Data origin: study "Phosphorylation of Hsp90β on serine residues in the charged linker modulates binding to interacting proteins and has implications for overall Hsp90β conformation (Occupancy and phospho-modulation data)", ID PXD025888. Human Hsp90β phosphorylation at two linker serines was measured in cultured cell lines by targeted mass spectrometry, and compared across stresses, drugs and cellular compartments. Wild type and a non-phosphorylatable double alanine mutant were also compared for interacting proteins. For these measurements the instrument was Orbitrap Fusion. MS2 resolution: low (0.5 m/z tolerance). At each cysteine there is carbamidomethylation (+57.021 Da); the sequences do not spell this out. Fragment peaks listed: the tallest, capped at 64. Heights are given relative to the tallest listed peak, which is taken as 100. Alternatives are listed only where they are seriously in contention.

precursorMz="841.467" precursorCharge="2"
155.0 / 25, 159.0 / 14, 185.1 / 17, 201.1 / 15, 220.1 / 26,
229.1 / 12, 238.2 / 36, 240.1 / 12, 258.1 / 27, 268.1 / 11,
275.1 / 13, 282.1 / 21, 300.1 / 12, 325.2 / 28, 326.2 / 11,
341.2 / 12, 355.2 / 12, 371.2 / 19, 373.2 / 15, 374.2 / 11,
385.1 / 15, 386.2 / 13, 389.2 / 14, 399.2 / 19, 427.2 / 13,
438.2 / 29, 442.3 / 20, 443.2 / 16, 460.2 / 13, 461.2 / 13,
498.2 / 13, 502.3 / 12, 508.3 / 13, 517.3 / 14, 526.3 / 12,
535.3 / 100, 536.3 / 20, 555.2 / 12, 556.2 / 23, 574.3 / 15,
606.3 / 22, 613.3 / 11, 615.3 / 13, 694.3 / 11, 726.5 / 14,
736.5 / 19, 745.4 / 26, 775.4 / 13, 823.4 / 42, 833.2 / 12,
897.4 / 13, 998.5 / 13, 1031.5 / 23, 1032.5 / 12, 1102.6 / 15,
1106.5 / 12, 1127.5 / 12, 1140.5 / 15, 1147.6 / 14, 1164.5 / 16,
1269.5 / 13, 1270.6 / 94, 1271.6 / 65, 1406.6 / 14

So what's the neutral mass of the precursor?
1680.919 Da, calculated as (m/z − 1.00728) × 2.

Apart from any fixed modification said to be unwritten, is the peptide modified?
Yes, this peptide has a heavy SILAC label on K4 and a heavy SILAC label on K17.

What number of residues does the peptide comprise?
The peptide is 17 residues long.

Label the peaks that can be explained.
y1+ (155.0); Imm-W (159.0); b3-H2O+ (258.1); y2+ (341.2); y3+ (438.2); y4-H2O+ (517.3); y4+ (535.3); y4+ 13C (536.3); b13++ (574.3); y6+ (745.4); y10+ (1031.5); y10+ 13C (1032.5); y11+ (1102.6); b13+ (1147.6); y13+ (1270.6); y13+ 13C (1271.6)

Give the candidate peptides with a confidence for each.
SSTK(+8)PAAGGTAPLPPWK(+8) 99%

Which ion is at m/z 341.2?
Peak at m/z 341.2, assigned y2+: the last 2 residues (WK), charge 1+.

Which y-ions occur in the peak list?
y1, y2, y3, y4, y6, y10, y11 and y13.

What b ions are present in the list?
b13.